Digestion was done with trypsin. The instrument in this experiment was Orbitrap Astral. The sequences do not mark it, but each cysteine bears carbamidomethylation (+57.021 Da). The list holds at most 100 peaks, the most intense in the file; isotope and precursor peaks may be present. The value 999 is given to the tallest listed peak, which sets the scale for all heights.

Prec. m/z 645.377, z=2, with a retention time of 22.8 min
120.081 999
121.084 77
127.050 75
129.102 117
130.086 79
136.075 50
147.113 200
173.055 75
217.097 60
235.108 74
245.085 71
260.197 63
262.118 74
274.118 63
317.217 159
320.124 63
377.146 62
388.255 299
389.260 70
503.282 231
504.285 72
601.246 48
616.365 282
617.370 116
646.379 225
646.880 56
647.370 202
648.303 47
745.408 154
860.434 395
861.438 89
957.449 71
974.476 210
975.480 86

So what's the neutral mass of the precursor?
The calculation (m/z − 1.00728) × 2 returns 1288.739 Da.

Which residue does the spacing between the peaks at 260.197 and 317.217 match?
Measured gap 57.020 versus residue mass 57.021: a match to glycine (G).

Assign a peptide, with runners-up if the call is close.
ILFELGAASAGLK
P(correct): 95%

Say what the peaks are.
imm F (120.081); imm F iso1 (121.084); y1-H2O (129.102); y1-NH3 (130.086); y1 (147.113); y2 (260.197); y3 (317.217); y4 (388.255); y4 iso1 (389.260); b4 (503.282); b4 iso1 (504.285); b5 (616.365); b5 iso1 (617.370)

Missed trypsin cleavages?
Count: 0.

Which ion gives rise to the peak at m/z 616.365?
The peak at m/z 616.365 is assigned to b5, which represents the first 5 residues (ILFEL), charge 1+.

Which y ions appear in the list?
y1, y2, y3 and y4.

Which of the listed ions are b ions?
b4 and b5.